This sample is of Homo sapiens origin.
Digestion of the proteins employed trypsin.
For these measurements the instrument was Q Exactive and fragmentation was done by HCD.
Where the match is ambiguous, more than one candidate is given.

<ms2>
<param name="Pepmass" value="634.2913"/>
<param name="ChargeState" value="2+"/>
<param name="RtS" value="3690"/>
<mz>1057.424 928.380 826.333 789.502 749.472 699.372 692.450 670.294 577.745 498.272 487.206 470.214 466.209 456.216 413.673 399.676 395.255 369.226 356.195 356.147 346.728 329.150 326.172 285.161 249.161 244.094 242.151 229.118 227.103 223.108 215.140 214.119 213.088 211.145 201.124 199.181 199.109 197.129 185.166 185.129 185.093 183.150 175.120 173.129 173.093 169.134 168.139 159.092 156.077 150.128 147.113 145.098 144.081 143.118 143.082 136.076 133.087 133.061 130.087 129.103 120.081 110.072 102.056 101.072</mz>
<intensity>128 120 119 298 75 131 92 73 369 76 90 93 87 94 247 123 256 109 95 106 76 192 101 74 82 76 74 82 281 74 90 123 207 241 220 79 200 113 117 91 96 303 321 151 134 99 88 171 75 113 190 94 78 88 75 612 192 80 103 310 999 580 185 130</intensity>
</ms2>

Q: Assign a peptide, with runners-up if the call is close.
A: LPEEEFGHFY
Certainty: 99%

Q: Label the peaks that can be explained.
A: [(102.056, "Imm-E"), (110.072, "Imm-H"), (120.081, "Imm-F"), (136.076, "Imm-Y"), (183.150, "a2+"), (211.145, "b2+"), (329.150, "y2+"), (356.147, "internal-PEE"), (466.209, "y3+"), (470.214, "b8++"), (577.745, "y9++"), (670.294, "y5+"), (928.380, "y7+"), (1057.424, "y8+")]

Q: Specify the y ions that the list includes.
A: y2, y3, y5, y7, y8 and y9.